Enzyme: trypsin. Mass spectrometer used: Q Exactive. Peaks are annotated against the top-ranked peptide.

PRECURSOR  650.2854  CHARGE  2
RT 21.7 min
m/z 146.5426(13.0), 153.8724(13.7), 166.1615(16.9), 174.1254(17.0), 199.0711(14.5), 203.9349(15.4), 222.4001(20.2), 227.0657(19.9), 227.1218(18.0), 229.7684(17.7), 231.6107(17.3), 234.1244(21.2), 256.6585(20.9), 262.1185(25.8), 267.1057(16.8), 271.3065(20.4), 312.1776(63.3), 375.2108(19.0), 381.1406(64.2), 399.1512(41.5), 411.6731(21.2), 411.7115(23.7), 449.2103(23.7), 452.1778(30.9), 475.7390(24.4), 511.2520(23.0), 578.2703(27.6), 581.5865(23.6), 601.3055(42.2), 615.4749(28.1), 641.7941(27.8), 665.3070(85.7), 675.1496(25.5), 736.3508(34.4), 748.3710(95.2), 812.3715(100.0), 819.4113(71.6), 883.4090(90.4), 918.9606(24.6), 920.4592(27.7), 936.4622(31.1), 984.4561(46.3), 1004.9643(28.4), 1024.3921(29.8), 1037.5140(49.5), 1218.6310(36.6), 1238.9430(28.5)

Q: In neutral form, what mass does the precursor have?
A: 1298.556 Da, from (m/z − 1.00728) × 2.

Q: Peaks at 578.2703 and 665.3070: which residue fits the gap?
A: The gap is 87.0367, which matches serine (S), residue mass 87.0320.

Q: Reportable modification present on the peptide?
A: Yes. To report: oxidation on M8.

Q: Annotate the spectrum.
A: y4 (578.2703); y5 +S (665.3070); y6 +F (812.3715); y7 +A (883.4090); y8 +T (984.4561); y5-64 (601.3055); y6-64 (748.3710); y7-64 (819.4113); y8-64 (920.4592); b2-18 (227.0657); b4-18 (399.1512)

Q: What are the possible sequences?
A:
- EDATAFSM[Oxidation]QQR (prob. 99%)